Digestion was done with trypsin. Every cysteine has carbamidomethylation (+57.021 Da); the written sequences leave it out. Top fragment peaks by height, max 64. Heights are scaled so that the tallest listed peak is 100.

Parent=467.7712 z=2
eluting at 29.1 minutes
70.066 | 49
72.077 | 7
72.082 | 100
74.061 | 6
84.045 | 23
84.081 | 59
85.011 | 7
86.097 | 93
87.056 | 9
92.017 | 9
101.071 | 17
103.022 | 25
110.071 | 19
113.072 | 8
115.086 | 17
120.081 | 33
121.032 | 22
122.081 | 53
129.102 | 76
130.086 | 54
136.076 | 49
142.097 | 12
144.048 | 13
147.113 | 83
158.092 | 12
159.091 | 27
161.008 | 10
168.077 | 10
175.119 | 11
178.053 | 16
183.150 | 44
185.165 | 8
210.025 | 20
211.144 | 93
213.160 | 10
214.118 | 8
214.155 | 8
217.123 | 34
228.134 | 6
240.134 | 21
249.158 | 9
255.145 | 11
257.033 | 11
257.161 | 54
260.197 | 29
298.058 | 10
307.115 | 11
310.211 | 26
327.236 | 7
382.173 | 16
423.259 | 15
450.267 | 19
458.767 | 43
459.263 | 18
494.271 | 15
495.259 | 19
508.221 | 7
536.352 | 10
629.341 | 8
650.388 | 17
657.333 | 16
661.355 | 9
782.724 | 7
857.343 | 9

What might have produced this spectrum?
QGVNLYIK, firm, 99%

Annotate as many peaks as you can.
72.082 immonium V, 84.045 immonium Q-NH3, 84.081 immonium K-NH3, 86.097 immonium L/I, 87.056 immonium N, 101.071 a_1, 129.102 y_1-H2O, 130.086 y_1-NH3, 136.076 immonium Y, 147.113 y_1, 158.092 a_2, 168.077 b_2-H2O, 214.118 VN internal, 228.134 NL internal, 257.161 a_3, 260.197 y_2, 382.173 b_4-NH3, 423.259 y_3, 458.767 prec-H2O(2+), 459.263 prec-NH3(2+), 494.271 b_5-H2O, 495.259 b_5-NH3, 650.388 y_5, 657.333 b_6-H2O

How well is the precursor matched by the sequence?
-0.6 ppm, based on a calculated m/z of 467.7715.

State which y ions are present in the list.
y1, y2, y3 and y5.

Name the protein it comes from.
Polyadenylate-binding protein 4 (PABPC4, Q13310), residues 292 to 299.

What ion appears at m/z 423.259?
m/z 423.259 is labelled y_3, which refers to the last 3 residues (YIK), charge 1+.